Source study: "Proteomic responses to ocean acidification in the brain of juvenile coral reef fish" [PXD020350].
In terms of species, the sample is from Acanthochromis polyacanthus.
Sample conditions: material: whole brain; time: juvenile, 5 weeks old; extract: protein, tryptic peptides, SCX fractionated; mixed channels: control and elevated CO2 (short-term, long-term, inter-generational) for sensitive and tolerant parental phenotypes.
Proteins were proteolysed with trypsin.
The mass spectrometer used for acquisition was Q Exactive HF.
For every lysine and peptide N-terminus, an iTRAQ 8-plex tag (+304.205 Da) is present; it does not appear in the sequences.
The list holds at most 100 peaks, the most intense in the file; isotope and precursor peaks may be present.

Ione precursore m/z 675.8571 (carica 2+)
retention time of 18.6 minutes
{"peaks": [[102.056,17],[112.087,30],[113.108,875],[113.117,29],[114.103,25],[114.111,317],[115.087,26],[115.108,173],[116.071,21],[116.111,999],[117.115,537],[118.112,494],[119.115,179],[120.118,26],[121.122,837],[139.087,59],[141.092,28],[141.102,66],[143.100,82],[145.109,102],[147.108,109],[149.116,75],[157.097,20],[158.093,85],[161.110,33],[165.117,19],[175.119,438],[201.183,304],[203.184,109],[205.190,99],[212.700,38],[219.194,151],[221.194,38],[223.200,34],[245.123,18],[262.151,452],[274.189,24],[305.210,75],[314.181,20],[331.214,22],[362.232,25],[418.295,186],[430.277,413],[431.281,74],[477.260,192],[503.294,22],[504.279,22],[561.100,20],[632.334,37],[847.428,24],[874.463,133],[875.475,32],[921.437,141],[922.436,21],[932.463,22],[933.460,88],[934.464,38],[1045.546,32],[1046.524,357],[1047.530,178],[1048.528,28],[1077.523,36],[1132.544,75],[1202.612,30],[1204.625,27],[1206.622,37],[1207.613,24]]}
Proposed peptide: GDLESDVGVR [probable, 90%]
Mods: only the fixed ones; Bonds covered: 7 of 9
Peak labels: 102.056: imm E; 112.087: imm R-17; 113.108: reporter ion; 113.117: reporter ion; 114.103: reporter ion; 114.111: reporter ion; 115.108: reporter ion; 116.111: reporter ion; 117.115: reporter ion; 118.112: reporter ion; 119.115: reporter ion; 120.118: reporter ion; 121.122: reporter ion; 158.093: y1-17; 175.119: y1; 274.189: y2; 305.210: tag ion; 314.181: y3-17; 331.214: y3; 362.232: b1; 430.277: y4; 431.281: y4 13C; 477.260: b2; 632.334: y6; 874.463: y8; 921.437: b6; 922.436: b6 13C; 1077.523: b8